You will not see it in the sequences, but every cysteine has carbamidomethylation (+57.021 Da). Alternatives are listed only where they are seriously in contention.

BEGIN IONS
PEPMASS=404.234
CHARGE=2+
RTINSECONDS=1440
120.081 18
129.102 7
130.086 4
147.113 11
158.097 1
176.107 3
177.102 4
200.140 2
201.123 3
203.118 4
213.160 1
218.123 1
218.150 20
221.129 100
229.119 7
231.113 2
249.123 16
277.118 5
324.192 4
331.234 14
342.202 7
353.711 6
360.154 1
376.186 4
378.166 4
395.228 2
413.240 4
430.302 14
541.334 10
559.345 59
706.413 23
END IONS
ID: TFEVLAK - confident
Modifications: none
Formula: C38H62N8O11
Monoisotopic mass: 806.4538 Da
Backbone bonds with an ion: 6 of 6
Source protein: Dehydrogenase/reductase 9 (DHRS9, A0A2U9AVC4)
Protein's organism: Scophthalmus maximus
Observed mass: 806.453 Da
Peak assignments:
| m/z | ion |
|---|---|
| 120.081 | immonium F |
| 129.102 | y1-H2O |
| 130.086 | y1-NH3 |
| 147.113 | y1 |
| 200.140 | y2-H2O |
| 201.123 | y2-NH3 |
| 213.160 | internal VL |
| 218.150 | y2 |
| 221.129 | a2 |
| 229.119 | internal EV |
| 231.113 | b2-H2O |
| 249.123 | b2 |
| 277.118 | internal FE |
| 324.192 | internal EVL-H2O |
| 331.234 | y3 |
| 342.202 | internal EVL |
| 353.711 | y6++ |
| 360.154 | b3-H2O |
| 376.186 | internal FEV |
| 378.166 | b3 |
| 395.228 | precursor-H2O++ |
| 413.240 | internal EVLA |
| 430.302 | y4 |
| 541.334 | y5-H2O |
| 559.345 | y5 |
| 706.413 | y6 |

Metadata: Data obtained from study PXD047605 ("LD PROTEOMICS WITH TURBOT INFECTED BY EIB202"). The sample material stems from Scophthalmus maximus. Conditions of this sample: material: liver lipid droplets; time: 48 hours post-injection; treatment: PBS injection (control). Proteolysis: trypsin. Instrument = Q Exactive HF; fragmentation = HCD.